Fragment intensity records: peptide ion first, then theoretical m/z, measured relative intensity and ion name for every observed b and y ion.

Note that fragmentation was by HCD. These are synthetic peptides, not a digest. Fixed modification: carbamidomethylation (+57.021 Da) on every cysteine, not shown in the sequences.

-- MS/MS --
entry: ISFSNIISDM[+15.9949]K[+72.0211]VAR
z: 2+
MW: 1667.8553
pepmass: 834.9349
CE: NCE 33
* 175.119 -> 439 y1
* 201.123 -> 207 b2
* 246.156 -> 190 y2
* 345.224 -> 82 y3
* 545.341 -> 75 y4
* 549.267 -> 223 b5
* 662.351 -> 135 b6
* 692.376 -> 112 y5
* 807.403 -> 131 y6
* 894.435 -> 999 y7
* 1007.519 -> 977 y8
* 1120.603 -> 170 y9
* 1234.646 -> 174 y10
* 1321.678 -> 196 y11

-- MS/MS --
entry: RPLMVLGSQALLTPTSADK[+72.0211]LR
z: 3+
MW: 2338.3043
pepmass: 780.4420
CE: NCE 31
* 175.119 -> 528 y1
* 288.203 -> 34 y2
* 302.177 -> 42 y4++
* 355.723 -> 25 b6++
* 367.245 -> 29 b3
* 384.233 -> 25 b7++
* 427.749 -> 51 b8++
* 480.261 -> 412 y8++
* 488.319 -> 200 y3
* 491.779 -> 314 b9++
* 498.286 -> 73 b4
* 527.297 -> 539 b10++
* 530.785 -> 94 y9++
* 583.839 -> 164 b11++
* 597.354 -> 78 b5
* 603.346 -> 63 y4
* 640.381 -> 51 b12++
* 674.383 -> 110 y5
* 690.905 -> 77 b13++
* 710.438 -> 75 b6
* 743.417 -> 29 y13++
* 761.415 -> 90 y6
* 767.460 -> 88 b7
* 854.492 -> 104 b8
* 862.463 -> 121 y7
* 959.516 -> 999 y8
* 982.550 -> 62 b9
* 1053.587 -> 387 b10
* 1060.563 -> 365 y9
* 1166.671 -> 309 b11
* 1173.647 -> 160 y10
* 1279.755 -> 54 b12
* 1286.731 -> 19 y11
* 1357.769 -> 14 y12
* 1380.803 -> 103 b13

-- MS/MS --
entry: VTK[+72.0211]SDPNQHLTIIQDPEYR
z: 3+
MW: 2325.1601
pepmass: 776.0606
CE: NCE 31
* 175.119 -> 186 y1
* 201.123 -> 226 b2
* 282.642 -> 33 y4++
* 338.182 -> 182 y2
* 340.156 -> 90 y5++
* 401.239 -> 32 b3
* 404.185 -> 43 y6++
* 460.727 -> 7 y7++
* 467.225 -> 8 y3
* 488.271 -> 36 b4
* 517.269 -> 4 y8++
* 540.259 -> 54 b9++
* 564.278 -> 999 y4
* 596.801 -> 13 b10++
* 603.298 -> 52 b5
* 624.335 -> 16 y10++
* 647.325 -> 14 b11++
* 679.305 -> 185 y5
* 692.865 -> 34 y11++
* 700.351 -> 19 b6
* 703.867 -> 13 b12++
* 756.894 -> 10 y12++
* 807.363 -> 190 y6
* 813.915 -> 10 y13++
* 862.442 -> 471 y14++
* 919.955 -> 102 y15++
* 920.447 -> 371 y7
* 963.471 -> 166 y16++
* 1033.531 -> 117 y8
* 1063.529 -> 137 y17++
* 1079.512 -> 18 b9
* 1114.053 -> 61 y18++
* 1134.579 -> 250 y9
* 1192.596 -> 2 b10
* 1247.663 -> 126 y10
* 1293.643 -> 10 b11
* 1384.722 -> 70 y11
* 1406.727 -> 10 b12
* 1512.781 -> 6 y12
* 1519.812 -> 12 b13
* 1647.870 -> 4 b14

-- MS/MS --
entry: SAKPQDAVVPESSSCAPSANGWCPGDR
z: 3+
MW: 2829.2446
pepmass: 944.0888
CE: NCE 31
* 174.087 -> 13 y3++
* 175.119 -> 283 y1
* 287.171 -> 25 b3
* 290.146 -> 17 y2
* 347.167 -> 6 y3
* 349.677 -> 25 b7++
* 399.211 -> 54 b8++
* 424.179 -> 42 y7++
* 444.220 -> 999 y4
* 448.745 -> 6 b9++
* 497.272 -> 6 b10++
* 512.283 -> 94 b5
* 516.719 -> 32 y9++
* 561.793 -> 18 b11++
* 604.251 -> 388 y5
* 605.309 -> 11 b12++
* 608.762 -> 667 y11++
* 644.280 -> 50 y12++
* 692.341 -> 21 b14++
* 698.347 -> 153 b7
* 790.330 -> 126 y6
* 797.415 -> 146 b8
* 811.328 -> 21 y15++
* 847.352 -> 123 y7
* 896.484 -> 925 b9
* 961.394 -> 253 y8
* 967.891 -> 181 y18++
* 993.536 -> 12 b10
* 1032.432 -> 60 y9
* 1119.464 -> 151 y10
* 1122.579 -> 16 b11
* 1209.611 -> 18 b12
* 1216.516 -> 994 y11
* 1287.553 -> 163 y12
* 1296.643 -> 11 b13
* 1328.574 -> 7 b26++
* 1383.675 -> 40 b14
* 1447.584 -> 34 y13
* 1534.616 -> 33 y14
* 1543.706 -> 46 b15
* 1614.743 -> 56 b16
* 1621.648 -> 31 y15

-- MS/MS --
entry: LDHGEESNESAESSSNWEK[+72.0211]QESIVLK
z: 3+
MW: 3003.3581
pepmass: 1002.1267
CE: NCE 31
* 147.113 -> 999 y1
* 212.103 -> 13 b4++
* 229.118 -> 23 b2
* 260.197 -> 530 y2
* 341.146 -> 90 b6++
* 359.265 -> 877 y3
* 366.177 -> 221 b3
* 423.199 -> 101 b4
* 472.349 -> 83 y4
* 506.204 -> 65 b9++
* 508.803 -> 45 y8++
* 549.720 -> 76 b10++
* 552.241 -> 138 b5
* 559.381 -> 309 y5
* 666.364 -> 132 y10++
* 681.284 -> 237 b6
* 688.424 -> 267 y6
* 693.276 -> 58 b13++
* 768.316 -> 34 b7
* 816.483 -> 165 y7
* 1016.599 -> 27 y8
* 1532.796 -> 14 y12

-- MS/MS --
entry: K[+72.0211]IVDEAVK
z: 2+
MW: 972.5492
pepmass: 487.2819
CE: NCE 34
* 147.113 -> 545 y1
* 246.181 -> 171 y2
* 314.207 -> 171 b2
* 317.218 -> 88 y3
* 413.276 -> 44 b3
* 446.261 -> 120 y4
* 528.303 -> 36 b4
* 561.288 -> 211 y5
* 657.345 -> 41 b5
* 660.356 -> 999 y6
* 728.383 -> 40 b6
* 773.440 -> 309 y7

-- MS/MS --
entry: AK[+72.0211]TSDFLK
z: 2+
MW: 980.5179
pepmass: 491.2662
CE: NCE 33
* 147.113 -> 204 y1
* 260.197 -> 150 y2
* 272.160 -> 258 b2
* 373.208 -> 53 b3
* 407.265 -> 152 y3
* 455.748 -> 93 y7++
* 522.292 -> 65 y4
* 575.267 -> 12 b5
* 609.324 -> 225 y5
* 710.372 -> 999 y6
* 910.488 -> 73 y7

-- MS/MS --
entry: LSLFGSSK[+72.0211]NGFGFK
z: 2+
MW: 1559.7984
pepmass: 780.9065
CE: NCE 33
* 147.113 -> 122 y1
* 201.123 -> 321 b2
* 294.181 -> 43 y2
* 314.207 -> 105 b3
* 351.203 -> 159 y3
* 498.271 -> 100 y4
* 555.293 -> 249 y5
* 624.306 -> 47 y11++
* 669.336 -> 301 y6
* 869.452 -> 142 y7
* 956.484 -> 189 y8
* 1043.516 -> 284 y9
* 1100.537 -> 999 y10
* 1247.605 -> 500 y11
* 1360.690 -> 106 y12
* 1447.722 -> 52 y13

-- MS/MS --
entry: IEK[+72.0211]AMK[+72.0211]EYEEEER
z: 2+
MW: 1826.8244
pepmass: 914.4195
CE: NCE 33
* 175.119 -> 315 y1
* 243.134 -> 142 b2
* 304.162 -> 211 y2
* 433.204 -> 155 y3
* 443.250 -> 584 b3
* 514.287 -> 117 b4
* 562.247 -> 206 y4
* 691.289 -> 204 y5
* 854.353 -> 507 y6
* 983.395 -> 690 y7
* 1183.511 -> 719 y8
* 1314.552 -> 949 y9
* 1385.589 -> 999 y10
* 1585.705 -> 194 y11

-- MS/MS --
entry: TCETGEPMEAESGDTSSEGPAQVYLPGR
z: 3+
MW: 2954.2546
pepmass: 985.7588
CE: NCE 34
* 175.119 -> 189 y1
* 232.140 -> 33 y2
* 262.086 -> 107 b2
* 329.193 -> 999 y3
* 391.128 -> 101 b3
* 442.277 -> 261 y4
* 492.176 -> 41 b4
* 500.782 -> 31 y9++
* 529.293 -> 16 y10++
* 549.197 -> 43 b5
* 605.341 -> 378 y5
* 678.240 -> 145 b6
* 704.409 -> 265 y6
* 775.293 -> 16 b7
* 832.468 -> 117 y7
* 903.505 -> 44 y8
* 906.333 -> 27 b8
* 1000.557 -> 280 y9
* 1035.376 -> 49 b9
* 1057.579 -> 374 y10
* 1106.413 -> 35 b10
* 1186.621 -> 110 y11
* 1235.455 -> 33 b11
* 1273.654 -> 110 y12
* 1360.686 -> 67 y13
* 1461.733 -> 34 y14
* 1633.782 -> 32 y16
* 1720.814 -> 29 y17

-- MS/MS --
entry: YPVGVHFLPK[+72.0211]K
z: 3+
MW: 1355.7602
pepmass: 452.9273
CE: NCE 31
* 147.113 -> 242 y1
* 222.644 -> 17 y3++
* 261.123 -> 110 b2
* 279.186 -> 9 y4++
* 327.174 -> 40 b6++
* 347.229 -> 97 y2
* 352.721 -> 2 y5++
* 400.708 -> 18 b7++
* 417.213 -> 83 b4
* 421.250 -> 328 y6++
* 444.282 -> 999 y3
* 470.784 -> 81 y7++
* 499.295 -> 384 y8++
* 516.282 -> 22 b5
* 548.829 -> 515 y9++
* 557.366 -> 194 y4
* 597.356 -> 476 y10++
* 653.341 -> 116 b6
* 704.434 -> 199 y5
* 800.409 -> 54 b7
* 841.493 -> 176 y6
* 913.493 -> 19 b8
* 940.561 -> 18 y7
* 997.583 -> 70 y8
* 1096.651 -> 23 y9

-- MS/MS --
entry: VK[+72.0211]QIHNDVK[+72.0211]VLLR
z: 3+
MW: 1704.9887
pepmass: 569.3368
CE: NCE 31
* 175.119 -> 999 y1
* 300.192 -> 383 b2
* 350.739 -> 66 y5++
* 396.722 -> 78 b6++
* 401.287 -> 145 y3
* 428.250 -> 59 b3
* 454.235 -> 362 b7++
* 500.355 -> 93 y4
* 583.338 -> 354 y9++
* 603.828 -> 53 b9++
* 639.880 -> 143 y10++
* 678.393 -> 92 b5
* 700.472 -> 377 y5
* 703.909 -> 192 y11++
* 799.540 -> 99 y6
* 803.967 -> 350 y12++
* 907.463 -> 201 b7
* 914.567 -> 185 y7
* 1028.610 -> 227 y8
* 1165.669 -> 152 y9
* 1278.753 -> 36 y10

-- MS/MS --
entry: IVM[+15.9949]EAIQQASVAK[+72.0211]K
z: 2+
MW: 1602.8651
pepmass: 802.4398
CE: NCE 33
* 147.113 -> 254 y1
* 213.160 -> 484 b2
* 347.229 -> 689 y2
* 360.195 -> 603 b3
* 418.266 -> 790 y3
* 489.238 -> 298 b4
* 517.334 -> 236 y4
* 560.275 -> 670 b5
* 604.366 -> 670 y5
* 673.359 -> 110 b6
* 675.404 -> 679 y6
* 696.364 -> 88 y12++
* 801.417 -> 49 b7
* 803.462 -> 479 y7
* 929.476 -> 45 b8
* 931.521 -> 947 y8
* 1000.513 -> 62 b9
* 1044.605 -> 999 y9
* 1115.642 -> 686 y10
* 1244.684 -> 596 y11
* 1391.720 -> 234 y12